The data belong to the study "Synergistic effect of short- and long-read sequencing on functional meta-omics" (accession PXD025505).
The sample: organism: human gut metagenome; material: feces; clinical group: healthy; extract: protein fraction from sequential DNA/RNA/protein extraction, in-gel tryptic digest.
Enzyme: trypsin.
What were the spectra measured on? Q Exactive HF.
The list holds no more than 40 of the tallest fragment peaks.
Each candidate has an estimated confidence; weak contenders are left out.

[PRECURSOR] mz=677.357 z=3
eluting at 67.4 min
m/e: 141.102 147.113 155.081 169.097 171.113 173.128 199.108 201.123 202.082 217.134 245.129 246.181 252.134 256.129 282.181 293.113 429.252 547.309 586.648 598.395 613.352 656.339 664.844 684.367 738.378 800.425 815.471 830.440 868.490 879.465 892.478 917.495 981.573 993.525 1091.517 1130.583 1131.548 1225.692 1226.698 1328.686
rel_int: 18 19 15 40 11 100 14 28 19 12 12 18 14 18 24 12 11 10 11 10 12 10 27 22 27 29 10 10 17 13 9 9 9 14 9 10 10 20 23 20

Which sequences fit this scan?
ATTPAIFPTHTEAFAEVVK, 0.99

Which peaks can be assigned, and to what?
mz,ion
173.128,y3++
169.097,int. PA
664.844,y12++
738.378,y13++
282.181,int. PAI
684.367,b7-H2O+
1328.686,y12+
147.113,y1+
141.102,int. PA-CO
246.181,y2+
256.129,b3-H2O+
155.081,b2-H2O+
199.108,int. TP
993.525,y9+
245.129,int. FP
217.134,int. FP-CO
429.252,int. PAIF
171.113,int. TP-CO
1130.583,y10+
830.440,y15++
892.478,y8+

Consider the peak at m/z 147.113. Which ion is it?
Ion: y1+. m/z: 147.113. Corresponds to the last residue (K), charge 1+.

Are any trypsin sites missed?
None were missed.